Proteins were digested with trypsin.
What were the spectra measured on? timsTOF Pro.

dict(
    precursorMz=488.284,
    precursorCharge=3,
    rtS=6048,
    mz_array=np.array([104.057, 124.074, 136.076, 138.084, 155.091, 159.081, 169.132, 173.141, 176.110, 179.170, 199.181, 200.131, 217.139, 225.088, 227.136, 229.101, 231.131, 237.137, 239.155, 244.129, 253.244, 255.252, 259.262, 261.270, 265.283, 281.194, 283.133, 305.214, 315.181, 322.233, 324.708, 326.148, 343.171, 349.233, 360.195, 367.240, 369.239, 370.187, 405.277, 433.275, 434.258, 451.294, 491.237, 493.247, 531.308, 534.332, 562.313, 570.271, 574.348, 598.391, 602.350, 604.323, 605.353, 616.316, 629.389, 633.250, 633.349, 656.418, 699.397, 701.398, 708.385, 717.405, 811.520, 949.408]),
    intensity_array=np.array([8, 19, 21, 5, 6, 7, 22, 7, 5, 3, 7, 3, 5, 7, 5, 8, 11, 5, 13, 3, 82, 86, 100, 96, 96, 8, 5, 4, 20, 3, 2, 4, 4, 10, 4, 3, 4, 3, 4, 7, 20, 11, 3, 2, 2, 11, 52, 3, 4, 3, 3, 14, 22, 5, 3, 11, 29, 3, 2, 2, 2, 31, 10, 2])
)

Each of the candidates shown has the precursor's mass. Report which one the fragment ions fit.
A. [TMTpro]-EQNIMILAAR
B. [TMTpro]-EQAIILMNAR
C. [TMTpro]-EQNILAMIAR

Candidate B: [TMTpro]-EQAIILMNAR. How many b and y ions does each candidate match? 2 for A, 7 for B and 2 for C.

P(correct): 0.99
Ions assigned: 305.21 = tag ion | 343.17 = y3-NH3 | 360.20 = y3 | 434.26 = b1 | 491.24 = y4 | 562.31 = b2 | 604.32 = y5 | 605.35 = a3 | 633.35 = b3 | 717.41 = y6